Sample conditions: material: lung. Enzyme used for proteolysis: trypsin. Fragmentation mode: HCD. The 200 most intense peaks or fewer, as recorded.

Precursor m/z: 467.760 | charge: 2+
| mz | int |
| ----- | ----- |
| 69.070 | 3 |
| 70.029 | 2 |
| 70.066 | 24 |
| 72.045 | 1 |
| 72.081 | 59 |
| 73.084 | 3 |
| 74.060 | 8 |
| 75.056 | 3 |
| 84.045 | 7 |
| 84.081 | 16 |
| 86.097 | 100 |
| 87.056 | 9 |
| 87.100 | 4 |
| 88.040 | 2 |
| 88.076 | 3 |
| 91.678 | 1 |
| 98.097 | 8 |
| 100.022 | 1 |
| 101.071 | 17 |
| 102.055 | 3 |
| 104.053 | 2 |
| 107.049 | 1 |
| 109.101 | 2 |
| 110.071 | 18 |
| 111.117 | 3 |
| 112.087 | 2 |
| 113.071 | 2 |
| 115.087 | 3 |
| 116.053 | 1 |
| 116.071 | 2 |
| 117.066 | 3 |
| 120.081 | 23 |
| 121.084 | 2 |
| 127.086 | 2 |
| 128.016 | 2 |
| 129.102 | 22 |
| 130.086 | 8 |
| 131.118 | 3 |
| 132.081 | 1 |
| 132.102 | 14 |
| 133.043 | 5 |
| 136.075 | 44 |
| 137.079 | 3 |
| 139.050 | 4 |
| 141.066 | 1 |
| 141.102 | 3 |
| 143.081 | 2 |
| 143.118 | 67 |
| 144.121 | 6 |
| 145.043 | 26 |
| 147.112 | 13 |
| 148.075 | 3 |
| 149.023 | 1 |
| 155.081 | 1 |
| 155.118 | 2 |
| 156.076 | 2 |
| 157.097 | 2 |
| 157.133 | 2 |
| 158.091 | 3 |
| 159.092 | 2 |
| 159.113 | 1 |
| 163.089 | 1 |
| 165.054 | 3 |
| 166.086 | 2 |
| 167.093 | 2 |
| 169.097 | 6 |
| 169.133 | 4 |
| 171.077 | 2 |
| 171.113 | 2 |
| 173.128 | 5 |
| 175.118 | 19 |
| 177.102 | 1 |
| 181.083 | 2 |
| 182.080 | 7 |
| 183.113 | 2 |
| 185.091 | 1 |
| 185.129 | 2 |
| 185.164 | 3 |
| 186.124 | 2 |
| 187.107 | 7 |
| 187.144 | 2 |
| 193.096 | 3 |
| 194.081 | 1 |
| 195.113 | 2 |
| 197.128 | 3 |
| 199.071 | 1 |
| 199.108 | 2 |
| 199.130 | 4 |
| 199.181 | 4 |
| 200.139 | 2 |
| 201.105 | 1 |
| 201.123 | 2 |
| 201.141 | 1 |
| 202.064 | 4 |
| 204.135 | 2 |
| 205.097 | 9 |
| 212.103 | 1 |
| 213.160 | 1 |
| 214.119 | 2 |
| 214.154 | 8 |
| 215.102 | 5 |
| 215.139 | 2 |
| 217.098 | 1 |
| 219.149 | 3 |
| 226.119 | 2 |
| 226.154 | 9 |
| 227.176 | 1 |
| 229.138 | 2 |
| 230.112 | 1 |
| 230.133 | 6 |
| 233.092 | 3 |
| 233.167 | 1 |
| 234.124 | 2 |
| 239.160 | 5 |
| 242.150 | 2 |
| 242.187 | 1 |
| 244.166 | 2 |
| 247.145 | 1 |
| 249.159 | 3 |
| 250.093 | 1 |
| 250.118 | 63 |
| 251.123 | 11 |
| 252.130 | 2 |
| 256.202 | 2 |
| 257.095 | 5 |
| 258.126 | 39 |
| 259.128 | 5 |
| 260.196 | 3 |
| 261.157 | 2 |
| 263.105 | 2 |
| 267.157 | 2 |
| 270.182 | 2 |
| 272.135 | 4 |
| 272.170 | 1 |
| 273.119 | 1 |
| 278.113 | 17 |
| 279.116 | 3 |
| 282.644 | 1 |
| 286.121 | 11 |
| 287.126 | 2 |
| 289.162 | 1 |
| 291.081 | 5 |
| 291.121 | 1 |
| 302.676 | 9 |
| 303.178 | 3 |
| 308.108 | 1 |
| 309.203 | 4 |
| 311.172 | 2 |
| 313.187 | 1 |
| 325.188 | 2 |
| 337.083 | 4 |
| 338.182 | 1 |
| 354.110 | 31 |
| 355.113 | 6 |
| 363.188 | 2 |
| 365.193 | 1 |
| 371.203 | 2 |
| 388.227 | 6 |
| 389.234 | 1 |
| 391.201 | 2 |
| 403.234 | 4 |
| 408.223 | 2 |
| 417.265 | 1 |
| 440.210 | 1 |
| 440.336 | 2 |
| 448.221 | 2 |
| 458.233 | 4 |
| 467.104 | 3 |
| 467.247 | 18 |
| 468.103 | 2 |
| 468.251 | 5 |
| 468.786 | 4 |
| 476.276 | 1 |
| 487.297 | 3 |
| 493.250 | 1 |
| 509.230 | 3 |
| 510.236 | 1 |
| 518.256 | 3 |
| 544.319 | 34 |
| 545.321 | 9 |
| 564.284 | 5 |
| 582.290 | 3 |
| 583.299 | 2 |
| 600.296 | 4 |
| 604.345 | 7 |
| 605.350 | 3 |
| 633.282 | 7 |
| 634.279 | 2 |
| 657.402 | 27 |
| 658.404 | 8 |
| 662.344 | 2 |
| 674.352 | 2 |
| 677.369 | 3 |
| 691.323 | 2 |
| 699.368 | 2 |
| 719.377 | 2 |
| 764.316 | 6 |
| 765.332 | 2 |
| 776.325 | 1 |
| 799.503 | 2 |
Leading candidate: [Carbamidomethyl]-GYIGVVNR
Reliability: 70%
Lower-ranked matches: none of these 30%
Observed mass: 933.505 Da
Matched peaks:
72.081 → immonium V
73.084 → immonium V 13C
86.097 → immonium L/I
87.056 → a1
87.100 → immonium L/I 13C
112.087 → immonium R-NH3
136.075 → immonium Y
137.079 → immonium Y 13C
158.091 → y1-NH3
175.118 → y1
250.118 → a2
251.123 → a2 13C
270.182 → internal IGV
272.135 → y2-NH3
278.113 → b2
279.116 → b2 13C
289.162 → y2
313.187 → internal VVN
371.203 → y3-NH3
388.227 → y3
389.234 → y3 13C
391.201 → b3
448.221 → b4
487.297 → y4
544.319 → y5
545.321 → y5 13C
657.402 → y6
658.404 → y6 13C